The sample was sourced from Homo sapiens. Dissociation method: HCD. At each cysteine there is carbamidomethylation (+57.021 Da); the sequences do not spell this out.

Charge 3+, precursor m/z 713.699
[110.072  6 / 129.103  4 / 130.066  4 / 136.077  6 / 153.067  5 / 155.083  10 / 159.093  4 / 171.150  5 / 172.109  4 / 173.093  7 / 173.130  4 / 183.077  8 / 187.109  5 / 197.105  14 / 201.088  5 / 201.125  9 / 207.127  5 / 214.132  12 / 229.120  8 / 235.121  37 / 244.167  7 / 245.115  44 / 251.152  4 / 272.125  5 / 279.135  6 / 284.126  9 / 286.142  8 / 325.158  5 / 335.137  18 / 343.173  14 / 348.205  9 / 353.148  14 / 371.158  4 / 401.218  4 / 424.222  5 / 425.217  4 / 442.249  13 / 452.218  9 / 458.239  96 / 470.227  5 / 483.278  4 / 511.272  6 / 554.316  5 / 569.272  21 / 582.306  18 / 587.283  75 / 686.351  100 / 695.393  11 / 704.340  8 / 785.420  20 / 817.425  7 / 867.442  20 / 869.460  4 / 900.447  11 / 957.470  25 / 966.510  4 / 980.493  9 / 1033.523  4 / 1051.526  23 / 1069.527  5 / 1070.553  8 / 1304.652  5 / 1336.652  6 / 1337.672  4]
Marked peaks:
| m/z | ion |
|---|---|
| 245.115 | y2 |
| 401.218 | y3 |
| 458.239 | y4 |
| 587.283 | y5 |
| 686.351 | y6 |
| 785.420 | y7 |
| 900.447 | y8 |
| 957.470 | y9 |
| 1070.553 | y10 |
| 1304.652 | y12 |
| 201.088 | b2 |
| 569.272 | y5-H2O |
| 183.077 | b2-H2O |
| 284.126 | b3-H2O |
| 371.158 | b4-H2O |
| 470.227 | b5-H2O |
| 704.340 | b7-H2O |
| 817.425 | b8-H2O |
| 980.493 | b9-H2O |
| 1051.526 | b10-H2O |
| 1336.652 | b13-H2O |
| 173.093 | a2 |
| 187.109 | internal SV |
| 201.125 | internal VE-CO |
| 207.127 | internal PH-CO |
| 214.132 | internal GR |
| 229.120 | internal VE |
| 235.121 | internal PH |
| 251.152 | internal HI |
| 272.125 | internal GDV |
| 286.142 | internal IGD |
| 343.173 | internal EGR |
| 348.205 | internal PHI |
| 511.272 | internal PHIY |
| 582.306 | internal PHIYA |
| 695.393 | internal PHIYAI |
| 110.072 | Imm-H |
| 136.077 | Imm-Y |
Match: EATSVPHIYAIGDVVEGRPE
Estimated confidence: 99%
Modifications: none; Formula: C94H147N25O32; Calculated mass: 2138.0644 Da; Explained intensity: 78%; Protein: Thioredoxin reductase 2, mitochondrial (TXNRD2, Q9NNW7); Organism: Homo sapiens; Observed mass: 2138.075 Da